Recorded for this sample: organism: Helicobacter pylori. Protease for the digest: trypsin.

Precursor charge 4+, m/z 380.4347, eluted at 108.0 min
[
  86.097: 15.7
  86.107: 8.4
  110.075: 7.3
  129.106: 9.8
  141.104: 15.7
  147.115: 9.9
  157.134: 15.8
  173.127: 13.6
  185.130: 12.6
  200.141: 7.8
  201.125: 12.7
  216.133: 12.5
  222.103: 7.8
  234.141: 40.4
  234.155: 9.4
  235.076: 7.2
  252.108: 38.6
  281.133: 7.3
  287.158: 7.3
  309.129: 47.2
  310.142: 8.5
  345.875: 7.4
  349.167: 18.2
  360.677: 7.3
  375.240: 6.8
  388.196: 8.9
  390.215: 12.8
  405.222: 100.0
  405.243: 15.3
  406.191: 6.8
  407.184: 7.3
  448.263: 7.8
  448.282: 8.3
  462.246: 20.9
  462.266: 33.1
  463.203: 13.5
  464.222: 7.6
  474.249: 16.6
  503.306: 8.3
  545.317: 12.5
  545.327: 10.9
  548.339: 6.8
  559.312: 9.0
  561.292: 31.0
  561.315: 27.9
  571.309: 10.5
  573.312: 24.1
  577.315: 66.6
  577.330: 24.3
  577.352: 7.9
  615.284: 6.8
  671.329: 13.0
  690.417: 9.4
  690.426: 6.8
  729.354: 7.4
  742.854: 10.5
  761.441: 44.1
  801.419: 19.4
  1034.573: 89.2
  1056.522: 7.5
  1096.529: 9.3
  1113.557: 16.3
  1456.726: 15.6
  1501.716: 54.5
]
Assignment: (+57.02)-HNPGGTNINWHSK (prob. 40%); or H(+57.02)NPGGTNINWHSK (prob. 10%)
Measured neutral mass: 1517.710 Da
Assignments for the first candidate: imm. L/I = 86.097, y1 = 147.115, y2-H2O = 216.133, y2 = 234.141, b5-NH3^2 = 252.108, a2 = 281.133, b2 = 309.129, b3 = 406.191, b4 = 463.203, y5 = 671.329, y9 = 1056.522, y10-NH3 = 1096.529, y10 = 1113.557